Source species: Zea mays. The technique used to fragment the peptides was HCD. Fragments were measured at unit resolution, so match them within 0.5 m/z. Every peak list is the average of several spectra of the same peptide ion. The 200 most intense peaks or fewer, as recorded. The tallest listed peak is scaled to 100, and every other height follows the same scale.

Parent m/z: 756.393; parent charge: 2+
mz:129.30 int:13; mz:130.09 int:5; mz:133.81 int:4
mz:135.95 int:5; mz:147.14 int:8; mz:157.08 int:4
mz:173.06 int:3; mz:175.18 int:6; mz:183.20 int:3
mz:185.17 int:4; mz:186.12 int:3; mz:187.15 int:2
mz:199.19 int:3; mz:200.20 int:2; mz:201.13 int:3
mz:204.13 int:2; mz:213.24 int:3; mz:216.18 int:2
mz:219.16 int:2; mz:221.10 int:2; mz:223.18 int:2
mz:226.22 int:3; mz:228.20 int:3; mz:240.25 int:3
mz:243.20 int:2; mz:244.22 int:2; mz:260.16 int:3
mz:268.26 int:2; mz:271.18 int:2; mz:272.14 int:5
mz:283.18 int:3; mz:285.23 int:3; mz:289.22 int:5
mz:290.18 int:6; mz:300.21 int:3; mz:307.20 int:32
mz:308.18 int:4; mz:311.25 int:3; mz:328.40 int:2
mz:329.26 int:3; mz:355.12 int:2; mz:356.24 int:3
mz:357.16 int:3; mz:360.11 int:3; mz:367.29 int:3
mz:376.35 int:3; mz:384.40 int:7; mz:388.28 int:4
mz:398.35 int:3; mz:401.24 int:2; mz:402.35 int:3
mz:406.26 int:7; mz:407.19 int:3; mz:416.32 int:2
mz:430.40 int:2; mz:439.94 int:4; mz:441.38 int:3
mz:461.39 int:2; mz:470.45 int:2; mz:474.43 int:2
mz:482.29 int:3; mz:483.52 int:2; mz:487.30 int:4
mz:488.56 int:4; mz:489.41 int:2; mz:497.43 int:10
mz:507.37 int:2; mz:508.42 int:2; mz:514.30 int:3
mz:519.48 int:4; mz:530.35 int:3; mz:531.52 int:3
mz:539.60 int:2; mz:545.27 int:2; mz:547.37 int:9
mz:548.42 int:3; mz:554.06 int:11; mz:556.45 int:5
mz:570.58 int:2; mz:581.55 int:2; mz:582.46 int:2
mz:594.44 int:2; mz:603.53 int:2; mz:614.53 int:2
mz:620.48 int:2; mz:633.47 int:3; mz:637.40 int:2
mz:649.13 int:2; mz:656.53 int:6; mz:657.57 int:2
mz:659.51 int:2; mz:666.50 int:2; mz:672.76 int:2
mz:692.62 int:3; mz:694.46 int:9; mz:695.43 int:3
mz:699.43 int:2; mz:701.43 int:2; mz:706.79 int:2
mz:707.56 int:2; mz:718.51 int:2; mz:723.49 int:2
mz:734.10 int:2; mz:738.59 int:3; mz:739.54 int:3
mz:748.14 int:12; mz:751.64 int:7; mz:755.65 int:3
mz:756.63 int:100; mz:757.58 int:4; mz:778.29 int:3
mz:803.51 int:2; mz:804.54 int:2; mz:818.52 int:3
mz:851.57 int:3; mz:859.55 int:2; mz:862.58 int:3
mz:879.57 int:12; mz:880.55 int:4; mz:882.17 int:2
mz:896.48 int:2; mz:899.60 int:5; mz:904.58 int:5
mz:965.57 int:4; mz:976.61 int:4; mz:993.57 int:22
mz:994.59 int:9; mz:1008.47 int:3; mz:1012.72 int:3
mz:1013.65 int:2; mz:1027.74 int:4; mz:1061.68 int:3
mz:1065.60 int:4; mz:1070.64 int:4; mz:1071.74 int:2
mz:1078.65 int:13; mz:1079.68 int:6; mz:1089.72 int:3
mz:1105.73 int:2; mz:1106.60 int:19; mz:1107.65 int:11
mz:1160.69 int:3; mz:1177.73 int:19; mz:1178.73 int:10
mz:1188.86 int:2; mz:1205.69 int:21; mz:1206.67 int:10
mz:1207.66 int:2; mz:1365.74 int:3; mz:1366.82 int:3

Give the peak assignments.
147.14 is y1, 307.20 is y2, 406.26 is y3, 633.47 is y5, 818.52 is y7, 965.57 is y8, 285.23 is b2, 384.40 is b3, 547.37 is b4, 694.46 is b5, 879.57 is b7, 993.57 is b8, 497.43 is b8++, 1106.60 is b9, 554.06 is b9++, 1205.69 is b10, 1365.74 is b11, 289.22 is y2-H2O, 290.18 is y2-NH3, 388.28 is y3-H2O, 268.26 is b2-NH3, 367.29 is b3-NH3, 530.35 is b4-NH3, 356.24 is a3, 666.50 is a5, 723.49 is a6, 129.30 is a1 or y1-H2O, 407.19 is y3 isotope, 548.42 is b4 isotope, 695.43 is b5 isotope, 880.55 is b7 isotope, 994.59 is b8 isotope, 1107.65 is b9 isotope, 1206.67 is b10 isotope, 1366.82 is b11 isotope

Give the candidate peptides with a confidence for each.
{"RQVYFGQNLVC(+57.02)K": "99%"}

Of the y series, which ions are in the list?
y1, y2, y3, y5, y7 and y8.

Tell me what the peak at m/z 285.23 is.
mz=285.23; ion=b2; description=the first 2 residues (RQ), charge 1+

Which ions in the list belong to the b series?
b2, b3, b4, b5, b7, b8, b9, b10 and b11.